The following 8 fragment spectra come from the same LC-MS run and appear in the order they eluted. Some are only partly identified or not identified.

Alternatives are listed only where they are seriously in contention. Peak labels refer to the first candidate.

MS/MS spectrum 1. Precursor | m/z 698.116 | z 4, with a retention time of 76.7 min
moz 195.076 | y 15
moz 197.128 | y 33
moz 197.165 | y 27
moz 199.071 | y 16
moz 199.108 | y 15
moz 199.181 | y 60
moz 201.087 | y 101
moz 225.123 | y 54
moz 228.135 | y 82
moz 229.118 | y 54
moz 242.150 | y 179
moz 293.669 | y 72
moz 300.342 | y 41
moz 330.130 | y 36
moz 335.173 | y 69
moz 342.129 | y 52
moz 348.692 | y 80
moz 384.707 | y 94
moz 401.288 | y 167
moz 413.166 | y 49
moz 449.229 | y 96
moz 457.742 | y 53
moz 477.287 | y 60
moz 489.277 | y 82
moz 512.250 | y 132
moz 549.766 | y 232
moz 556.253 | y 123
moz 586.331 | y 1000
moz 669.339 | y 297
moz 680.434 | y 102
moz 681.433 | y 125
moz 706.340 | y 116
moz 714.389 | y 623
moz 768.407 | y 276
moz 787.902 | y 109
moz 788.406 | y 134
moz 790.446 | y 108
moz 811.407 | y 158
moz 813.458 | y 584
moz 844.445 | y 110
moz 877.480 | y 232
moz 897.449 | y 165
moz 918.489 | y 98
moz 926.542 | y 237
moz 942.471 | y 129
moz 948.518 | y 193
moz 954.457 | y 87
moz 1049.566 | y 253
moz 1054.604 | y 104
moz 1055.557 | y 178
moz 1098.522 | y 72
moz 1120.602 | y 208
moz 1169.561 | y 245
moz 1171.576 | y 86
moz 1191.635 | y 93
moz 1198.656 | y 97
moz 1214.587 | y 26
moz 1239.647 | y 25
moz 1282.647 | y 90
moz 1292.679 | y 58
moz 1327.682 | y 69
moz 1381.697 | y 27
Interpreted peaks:
m/z 1049.566: y(10)
m/z 877.480: y(8)
m/z 1120.602: y(11)
m/z 948.518: y(9)
m/z 242.150: b(2)
m/z 1055.557: b(8)
m/z 811.407: y(16)(2+)
m/z 942.471: b(7)
m/z 790.446: y(7)
m/z 1191.635: y(12)
m/z 477.287: y(4)
m/z 1292.679: y(13)
m/z 225.123: b(2)-NH3
m/z 330.130: internal AEE
Top hit: LQQEKEWLLAEETAATASAIEAMKK (0.99)
PTMs: none | Protein match: TRIO and F-actin-binding protein (Triobp, Q99KW3) | Residues the ladder does not order: L1-Q2, Q3-W7, A10-E12, A19-E21, A22-K25

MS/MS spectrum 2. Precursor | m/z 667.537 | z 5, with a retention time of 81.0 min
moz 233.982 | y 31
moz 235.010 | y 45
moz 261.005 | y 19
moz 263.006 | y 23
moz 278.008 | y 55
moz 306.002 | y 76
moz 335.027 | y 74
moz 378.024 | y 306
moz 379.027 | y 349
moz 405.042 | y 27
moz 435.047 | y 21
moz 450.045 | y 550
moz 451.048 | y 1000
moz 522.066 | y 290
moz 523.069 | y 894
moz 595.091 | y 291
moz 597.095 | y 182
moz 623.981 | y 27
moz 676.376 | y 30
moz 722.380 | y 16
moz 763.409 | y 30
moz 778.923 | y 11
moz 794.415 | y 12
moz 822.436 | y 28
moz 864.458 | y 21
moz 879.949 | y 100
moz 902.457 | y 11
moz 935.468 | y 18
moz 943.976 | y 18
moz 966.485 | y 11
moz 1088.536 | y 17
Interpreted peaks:
m/z 676.376: y(6)
m/z 763.409: y(7)
m/z 864.458: y(8)
m/z 1088.536: b(19)(2+)
Top hit: MLQTDPTARPTIHELLNDEFFTSGYIPAR (0.60); or something else (0.40)

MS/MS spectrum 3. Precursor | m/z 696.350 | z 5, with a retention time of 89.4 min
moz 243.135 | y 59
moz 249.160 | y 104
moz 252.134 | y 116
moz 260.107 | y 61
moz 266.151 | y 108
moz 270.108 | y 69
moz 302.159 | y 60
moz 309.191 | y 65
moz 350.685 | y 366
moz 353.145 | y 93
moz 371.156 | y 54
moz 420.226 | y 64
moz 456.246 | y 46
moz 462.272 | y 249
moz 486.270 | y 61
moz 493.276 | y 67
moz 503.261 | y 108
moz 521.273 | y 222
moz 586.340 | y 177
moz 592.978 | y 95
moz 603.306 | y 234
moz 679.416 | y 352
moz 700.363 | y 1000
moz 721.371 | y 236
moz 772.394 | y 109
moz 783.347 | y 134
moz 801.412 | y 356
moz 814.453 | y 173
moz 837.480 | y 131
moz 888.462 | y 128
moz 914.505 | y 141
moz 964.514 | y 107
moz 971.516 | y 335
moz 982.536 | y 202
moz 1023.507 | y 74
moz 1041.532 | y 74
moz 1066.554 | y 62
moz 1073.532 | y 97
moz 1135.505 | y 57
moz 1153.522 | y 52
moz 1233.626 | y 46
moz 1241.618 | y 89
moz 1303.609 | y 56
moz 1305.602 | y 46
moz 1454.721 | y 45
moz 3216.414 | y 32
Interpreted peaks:
m/z 700.363: y(6)
m/z 350.685: y(6)(2+)
m/z 801.412: y(7)
m/z 971.516: y(9)
m/z 462.272: internal PPAPV
m/z 721.371: b(8)
m/z 603.306: y(5)
m/z 521.273: internal PPGTPA
m/z 914.505: y(8)
m/z 252.134: internal PPG
m/z 266.151: internal PPA
m/z 1073.532: b(12)
m/z 1241.618: b(14)
m/z 270.108: internal PDG
m/z 420.226: internal PAPPG
m/z 486.270: y(9)(2+)
m/z 260.107: b(3)
m/z 302.159: y(5)(2+)
m/z 371.156: internal PDGT
Top hit: GAMPPAPVPPGTPAPPGPATMMPDGTLGLTPPTTER (0.90)
PTMs: none | Protein match: Non-POU domain-containing octamer-binding protein (Nono, Q99K48) | Residues the ladder does not order: G1-M3, P4-V8, P9-T12, P13-A14, P15-L27, P32-R36

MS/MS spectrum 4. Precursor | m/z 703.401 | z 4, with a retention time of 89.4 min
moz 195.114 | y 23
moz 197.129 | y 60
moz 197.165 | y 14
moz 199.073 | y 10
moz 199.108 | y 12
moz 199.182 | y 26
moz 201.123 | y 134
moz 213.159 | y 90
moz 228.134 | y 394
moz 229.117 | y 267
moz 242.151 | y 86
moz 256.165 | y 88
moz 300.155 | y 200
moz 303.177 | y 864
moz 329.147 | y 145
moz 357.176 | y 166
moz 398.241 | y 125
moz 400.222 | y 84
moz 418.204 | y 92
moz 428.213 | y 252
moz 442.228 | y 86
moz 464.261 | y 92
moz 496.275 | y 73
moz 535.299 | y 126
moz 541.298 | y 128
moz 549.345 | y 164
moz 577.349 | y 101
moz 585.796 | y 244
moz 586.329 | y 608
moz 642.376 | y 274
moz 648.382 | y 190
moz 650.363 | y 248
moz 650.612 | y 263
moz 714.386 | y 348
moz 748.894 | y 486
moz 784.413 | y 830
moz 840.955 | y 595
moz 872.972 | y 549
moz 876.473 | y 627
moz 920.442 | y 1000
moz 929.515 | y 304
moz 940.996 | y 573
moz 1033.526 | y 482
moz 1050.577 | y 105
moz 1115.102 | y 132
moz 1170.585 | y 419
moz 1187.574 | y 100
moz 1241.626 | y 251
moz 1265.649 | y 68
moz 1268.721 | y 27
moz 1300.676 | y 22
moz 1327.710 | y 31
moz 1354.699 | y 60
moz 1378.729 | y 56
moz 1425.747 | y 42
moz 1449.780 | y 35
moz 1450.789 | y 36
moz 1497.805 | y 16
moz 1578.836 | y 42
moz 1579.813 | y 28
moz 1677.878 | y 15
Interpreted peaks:
m/z 872.972: y(16)(2+)
m/z 929.515: y(17)(2+)
m/z 642.376: y(12)(2+)
m/z 650.612: y(23)(4+)+i
m/z 650.363: y(23)(4+)
m/z 549.345: y(10)(2+)
m/z 1115.102: y(20)(2+)
m/z 1050.577: y(19)(2+)
m/z 577.349: b(10)(2+)
m/z 213.159: b(2)
m/z 1268.721: b(11)
Top hit: VLKQLEELLSDMKADVTRLPATIAR (0.90)
PTMs: none | Protein match: Chromodomain-helicase-DNA-binding protein 4 (Chd4, Q6PDQ2) | Residues the ladder does not order: V1-L2, K3-L5, E7-L8, M12-K13, A14-D15, V16-R25
Probably co-isolated: GAVEALAAALAHISGATSVDQR [z=3] - b(3) 228.134, y(2) 303.177, b(4) 357.176, y(3) 418.204, b(5) 428.213, b(6) 541.298, y(9) 920.442, y(10) 1033.526, y(11) 1170.585, y(12) 1241.626, y(14) 1425.747

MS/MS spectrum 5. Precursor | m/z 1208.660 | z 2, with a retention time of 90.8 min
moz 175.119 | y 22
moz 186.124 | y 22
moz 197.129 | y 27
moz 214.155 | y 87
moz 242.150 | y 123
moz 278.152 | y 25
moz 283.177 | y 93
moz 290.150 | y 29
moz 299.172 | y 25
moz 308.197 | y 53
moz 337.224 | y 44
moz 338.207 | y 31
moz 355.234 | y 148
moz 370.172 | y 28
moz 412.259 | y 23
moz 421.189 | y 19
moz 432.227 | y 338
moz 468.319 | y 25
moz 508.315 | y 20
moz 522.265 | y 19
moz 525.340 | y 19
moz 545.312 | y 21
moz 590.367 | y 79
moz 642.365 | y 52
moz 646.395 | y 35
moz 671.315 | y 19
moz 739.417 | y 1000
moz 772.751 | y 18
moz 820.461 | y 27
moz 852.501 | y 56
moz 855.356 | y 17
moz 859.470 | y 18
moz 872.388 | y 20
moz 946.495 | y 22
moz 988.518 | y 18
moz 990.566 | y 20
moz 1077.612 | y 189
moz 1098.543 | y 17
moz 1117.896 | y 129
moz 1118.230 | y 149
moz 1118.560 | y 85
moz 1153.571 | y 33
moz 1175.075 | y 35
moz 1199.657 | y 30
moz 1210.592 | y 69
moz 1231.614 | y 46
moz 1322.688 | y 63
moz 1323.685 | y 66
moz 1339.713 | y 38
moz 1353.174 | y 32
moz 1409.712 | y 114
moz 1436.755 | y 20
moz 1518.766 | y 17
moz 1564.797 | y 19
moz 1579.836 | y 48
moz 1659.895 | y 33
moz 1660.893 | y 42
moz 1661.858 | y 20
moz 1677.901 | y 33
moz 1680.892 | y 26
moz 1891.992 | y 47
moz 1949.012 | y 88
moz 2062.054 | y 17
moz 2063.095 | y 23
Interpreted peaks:
m/z 739.417: y(7)
m/z 432.227: y(4)
m/z 1077.612: y(11)
m/z 355.234: b(3)
m/z 242.150: b(2)
m/z 283.177: internal PGK
m/z 1949.012: y(21)
m/z 214.155: a(2)
m/z 590.367: internal PPLPGK
m/z 1323.685: y(14)+i
m/z 1322.688: y(14)
m/z 852.501: y(8)
m/z 308.197: internal LPP
m/z 642.365: y(6)
m/z 1579.836: y(17)
m/z 1891.992: y(20)
m/z 337.224: b(3)-H2O
m/z 1660.893: b(18)-H2O+i
m/z 1339.713: b(14)
m/z 1677.901: b(18)
m/z 1659.895: b(18)-H2O
m/z 338.207: b(3)-NH3
m/z 1199.657: precursor-H2O(2+)
m/z 370.172: internal GPNT
m/z 820.461: b(8)-NH3
m/z 1680.892: y(18)
m/z 278.152: y(2)
m/z 468.319: b(4)
m/z 946.495: y(20)(2+)
m/z 186.124: internal GK
m/z 545.312: y(5)
m/z 1436.755: b(15)
m/z 990.566: b(10)-NH3
m/z 508.315: b(5)-NH3
m/z 525.340: b(5)
Top hit: QILLGPNTGLSGGMPGALPPLPGKM (0.99)
PTMs: none | Protein match: Mitochondrial import receptor subunit TOM22 homolog (Tomm22, Q9CPQ3) | Residues the ladder does not order: Q1-I2, P6-N7, G9-S11, G12-M14, G16-A17, P22-G23, K24-M25

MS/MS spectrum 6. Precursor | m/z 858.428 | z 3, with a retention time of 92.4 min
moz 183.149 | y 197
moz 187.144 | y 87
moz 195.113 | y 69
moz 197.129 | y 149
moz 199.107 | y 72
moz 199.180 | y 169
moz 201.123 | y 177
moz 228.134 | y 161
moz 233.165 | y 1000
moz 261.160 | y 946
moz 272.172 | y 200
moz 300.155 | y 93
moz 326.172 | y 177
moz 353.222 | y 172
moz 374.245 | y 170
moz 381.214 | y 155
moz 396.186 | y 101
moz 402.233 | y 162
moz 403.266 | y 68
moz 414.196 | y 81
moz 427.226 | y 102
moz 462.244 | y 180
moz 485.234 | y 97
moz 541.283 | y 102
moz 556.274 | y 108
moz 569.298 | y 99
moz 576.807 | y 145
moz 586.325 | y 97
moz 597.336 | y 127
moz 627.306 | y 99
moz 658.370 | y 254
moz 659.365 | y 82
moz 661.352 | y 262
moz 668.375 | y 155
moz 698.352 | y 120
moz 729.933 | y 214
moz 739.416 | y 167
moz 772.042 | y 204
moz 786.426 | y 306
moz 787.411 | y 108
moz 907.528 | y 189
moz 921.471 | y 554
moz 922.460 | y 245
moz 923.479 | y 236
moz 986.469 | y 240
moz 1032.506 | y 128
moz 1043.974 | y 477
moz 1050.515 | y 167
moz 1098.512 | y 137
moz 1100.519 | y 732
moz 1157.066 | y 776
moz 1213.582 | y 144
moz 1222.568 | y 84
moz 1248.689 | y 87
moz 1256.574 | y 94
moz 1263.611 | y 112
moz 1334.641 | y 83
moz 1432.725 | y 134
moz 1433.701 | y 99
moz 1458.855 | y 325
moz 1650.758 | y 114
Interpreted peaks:
m/z 233.165: a(2)
m/z 261.160: b(2)
m/z 1157.066: y(19)(2+)
m/z 1100.519: y(18)(2+)
m/z 1043.974: y(17)(2+)
m/z 786.426: y(6)
m/z 658.370: y(5)
m/z 986.469: y(16)(2+)
m/z 923.479: y(7)
m/z 272.172: y(2)
m/z 462.244: y(7)(2+)
m/z 374.245: b(3)
m/z 1213.582: y(20)(2+)
m/z 1432.725: b(12)
m/z 1650.758: b(14)
m/z 1256.574: y(10)
Top hit: FLIIDEADRMIDSMHQSWLPR (0.99)
PTMs: none | Protein match: ATP-dependent RNA helicase DDX51 (Ddx51, Q6P9R1) | Residues the ladder does not order: E6-I11, S13-M14, S17-L19, P20-R21

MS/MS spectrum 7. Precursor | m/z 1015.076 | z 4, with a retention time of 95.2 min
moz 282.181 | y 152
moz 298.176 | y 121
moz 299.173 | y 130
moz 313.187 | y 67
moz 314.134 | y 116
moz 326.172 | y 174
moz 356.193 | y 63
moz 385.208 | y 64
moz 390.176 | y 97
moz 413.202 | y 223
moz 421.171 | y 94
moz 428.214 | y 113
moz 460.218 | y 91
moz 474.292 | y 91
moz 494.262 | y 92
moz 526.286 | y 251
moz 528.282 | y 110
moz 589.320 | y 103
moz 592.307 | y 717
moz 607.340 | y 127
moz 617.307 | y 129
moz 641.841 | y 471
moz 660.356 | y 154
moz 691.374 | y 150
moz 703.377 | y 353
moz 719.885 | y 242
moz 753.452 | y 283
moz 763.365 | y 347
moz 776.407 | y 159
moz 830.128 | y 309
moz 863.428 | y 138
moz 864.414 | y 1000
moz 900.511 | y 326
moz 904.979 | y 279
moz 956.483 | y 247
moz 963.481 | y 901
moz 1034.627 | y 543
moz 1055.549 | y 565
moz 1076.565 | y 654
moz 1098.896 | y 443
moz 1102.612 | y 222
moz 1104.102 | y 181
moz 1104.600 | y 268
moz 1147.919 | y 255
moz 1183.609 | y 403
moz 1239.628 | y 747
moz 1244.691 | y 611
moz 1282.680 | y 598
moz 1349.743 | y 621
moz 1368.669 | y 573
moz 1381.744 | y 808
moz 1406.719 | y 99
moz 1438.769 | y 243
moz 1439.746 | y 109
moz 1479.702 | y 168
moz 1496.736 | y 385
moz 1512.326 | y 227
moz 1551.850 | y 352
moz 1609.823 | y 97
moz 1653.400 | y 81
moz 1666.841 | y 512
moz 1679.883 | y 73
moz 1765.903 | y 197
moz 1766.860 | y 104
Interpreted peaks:
m/z 1349.743: y(24)(2+)
m/z 1244.691: y(22)(2+)
m/z 1034.627: b(10)
m/z 703.377: y(6)
m/z 830.128: y(22)(3+)
m/z 753.452: b(7)
m/z 1104.600: y(19)(2+)+i
m/z 1512.326: y(27)(2+)
m/z 1104.102: y(19)(2+)
Top hit: KVPTDVLPALPDIPLPAIHANYRPLPSLELIPSFQPK (0.60); or something else (0.40)

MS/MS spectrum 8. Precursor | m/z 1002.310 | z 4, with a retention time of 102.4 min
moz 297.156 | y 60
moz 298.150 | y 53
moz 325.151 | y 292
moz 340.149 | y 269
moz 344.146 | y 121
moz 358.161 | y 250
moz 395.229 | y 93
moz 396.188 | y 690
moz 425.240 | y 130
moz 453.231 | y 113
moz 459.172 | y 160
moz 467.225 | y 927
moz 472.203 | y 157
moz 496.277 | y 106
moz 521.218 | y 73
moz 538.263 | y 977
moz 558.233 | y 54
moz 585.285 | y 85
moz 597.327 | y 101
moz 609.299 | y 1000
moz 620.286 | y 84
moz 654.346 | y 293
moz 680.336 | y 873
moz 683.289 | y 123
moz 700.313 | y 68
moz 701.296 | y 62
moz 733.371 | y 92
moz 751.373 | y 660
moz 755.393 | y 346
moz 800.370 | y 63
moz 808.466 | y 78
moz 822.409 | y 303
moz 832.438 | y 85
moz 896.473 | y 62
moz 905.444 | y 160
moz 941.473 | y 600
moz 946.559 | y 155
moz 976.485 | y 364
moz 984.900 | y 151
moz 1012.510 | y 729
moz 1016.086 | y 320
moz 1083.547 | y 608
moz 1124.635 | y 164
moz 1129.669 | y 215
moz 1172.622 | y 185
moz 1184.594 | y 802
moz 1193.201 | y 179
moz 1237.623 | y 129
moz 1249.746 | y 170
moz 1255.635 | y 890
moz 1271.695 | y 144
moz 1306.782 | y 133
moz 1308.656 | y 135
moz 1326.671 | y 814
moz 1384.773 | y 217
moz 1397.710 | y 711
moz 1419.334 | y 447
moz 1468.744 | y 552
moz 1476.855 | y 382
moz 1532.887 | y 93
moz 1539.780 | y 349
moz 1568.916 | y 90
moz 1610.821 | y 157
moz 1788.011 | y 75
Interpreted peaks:
m/z 1419.334: y(25)(2+)
m/z 1016.086: y(18)(2+)
m/z 340.149: b(3)-H2O
m/z 358.161: b(3)
m/z 1193.201: y(21)(2+)
m/z 1249.746: y(22)(2+)
m/z 1124.635: y(10)
m/z 946.559: y(25)(3+)
m/z 683.289: b(6)-H2O
m/z 453.231: b(4)-H2O
m/z 1532.887: y(27)(2+)
m/z 800.370: b(7)
m/z 701.296: b(6)
Top hit: EIDIDDVAAINPELLQLLPLRPKDSLPLQENVTVPK (0.90)
PTMs: none | Protein match: Kinesin-like protein KIF2C (Kif2c, Q922S8) | Residues the ladder does not order: E1-D3, I4-D6, I10-N11, P12-L14, Q16-L18, P19-L26, P27-K36
Probably co-isolated: GMGGAFVLVLYDEIKKYT [z=2] - b(6) 521.218, b(7) 620.286, b(8) 733.371, b(9) 832.438, y(7) 896.473, y(9) 1172.622, y(10) 1271.695, y(11) 1384.773

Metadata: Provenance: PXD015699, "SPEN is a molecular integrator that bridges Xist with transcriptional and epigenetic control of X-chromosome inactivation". The sample analysed here came from Mus musculus. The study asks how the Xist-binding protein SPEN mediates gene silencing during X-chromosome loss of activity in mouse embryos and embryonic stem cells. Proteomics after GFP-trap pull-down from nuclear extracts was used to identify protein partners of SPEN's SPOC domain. Experimental condition: material: nuclear extract; extract: GFP-trap immunoprecipitate. Enzymatic digestion was performed using trypsin. Acquisition details: instrument Q Exactive HF-X, fragmentation HCD.